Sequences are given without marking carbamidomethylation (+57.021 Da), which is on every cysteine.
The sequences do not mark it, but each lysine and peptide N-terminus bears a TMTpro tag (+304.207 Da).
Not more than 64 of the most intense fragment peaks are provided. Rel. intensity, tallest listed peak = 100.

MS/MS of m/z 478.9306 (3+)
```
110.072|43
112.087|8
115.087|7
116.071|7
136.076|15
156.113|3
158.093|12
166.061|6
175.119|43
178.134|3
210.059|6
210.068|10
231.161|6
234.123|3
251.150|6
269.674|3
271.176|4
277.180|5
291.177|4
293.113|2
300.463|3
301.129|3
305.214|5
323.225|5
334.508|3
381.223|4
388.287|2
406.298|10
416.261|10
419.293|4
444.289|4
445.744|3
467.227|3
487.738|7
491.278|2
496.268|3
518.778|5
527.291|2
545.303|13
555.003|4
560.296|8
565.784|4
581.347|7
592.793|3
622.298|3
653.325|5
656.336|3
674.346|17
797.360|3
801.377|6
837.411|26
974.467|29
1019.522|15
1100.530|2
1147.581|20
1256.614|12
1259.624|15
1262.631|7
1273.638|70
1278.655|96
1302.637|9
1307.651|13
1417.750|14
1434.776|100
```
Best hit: RHYEEQLR (near certain, 99%)
PTMs: only the fixed ones; Chemical formula: C56[13C]7H100N18[15N]2O18; Backbone bonds with an ion: 7 of 7; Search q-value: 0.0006; Protein's organism: Python bivittatus; Order taken from the database: none
Fragment matches:
- 110.07: imm H
- 112.09: imm R-17
- 136.08: imm Y
- 158.09: y(1)-17
- 175.12: y(1)
- 231.16: b(1)^2
- 271.18: y(2)-17
- 291.18: b(2)-17^2
- 305.21: tag ion
- 381.22: b(3)^2
- 416.26: y(3)
- 445.74: b(4)^2
- 487.74: y(7)^2
- 527.29: y(4)-18
- 545.30: y(4)
- 565.78: b(6)-17^2
- 581.35: b(2)-17
- 656.34: y(5)-18
- 674.35: y(5)
- 837.41: y(6)
- 974.47: y(7)
- 1019.52: b(5)
- 1147.58: b(6)
- 1434.78: precursor

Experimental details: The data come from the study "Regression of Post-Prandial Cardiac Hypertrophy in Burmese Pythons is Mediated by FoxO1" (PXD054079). The analysed material came from Python bivittatus. Digest: trypsin. Note that the instrument was Q Exactive HF-X. Fragment m/z values are singly charged equivalents where a charge could be assigned, and as recorded otherwise.